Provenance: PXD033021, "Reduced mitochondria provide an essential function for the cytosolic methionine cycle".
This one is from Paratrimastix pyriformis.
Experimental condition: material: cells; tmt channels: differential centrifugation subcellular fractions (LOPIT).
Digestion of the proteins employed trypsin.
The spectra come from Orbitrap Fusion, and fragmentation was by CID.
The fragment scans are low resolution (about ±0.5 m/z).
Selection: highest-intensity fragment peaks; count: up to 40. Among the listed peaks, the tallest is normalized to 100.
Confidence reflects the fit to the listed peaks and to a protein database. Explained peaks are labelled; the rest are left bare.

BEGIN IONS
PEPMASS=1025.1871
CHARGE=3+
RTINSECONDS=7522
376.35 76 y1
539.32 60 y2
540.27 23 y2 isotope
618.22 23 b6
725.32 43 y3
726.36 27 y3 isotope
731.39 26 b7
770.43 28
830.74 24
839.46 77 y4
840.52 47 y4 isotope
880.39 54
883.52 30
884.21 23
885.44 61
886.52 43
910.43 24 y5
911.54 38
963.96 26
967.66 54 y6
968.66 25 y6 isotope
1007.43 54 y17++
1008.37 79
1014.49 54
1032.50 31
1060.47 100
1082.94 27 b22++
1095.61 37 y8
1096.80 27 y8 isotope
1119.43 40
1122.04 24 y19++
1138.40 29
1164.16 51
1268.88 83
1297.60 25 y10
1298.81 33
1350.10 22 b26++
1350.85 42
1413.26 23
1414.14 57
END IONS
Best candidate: NLAFTALTNDQQTTGTVTTAGGANWYK(tmt) (90%)
PTMs: a TMT 6/10/11-plex tag on K27
Error: +1.3 ppm
Explained intensity: 43%
Cleavages seen: 12 of 26
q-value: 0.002
Taxon: Paratrimastix pyriformis
Residues the ladder does not order: N1-A6, N9-D10, Q11-V17, A20-G21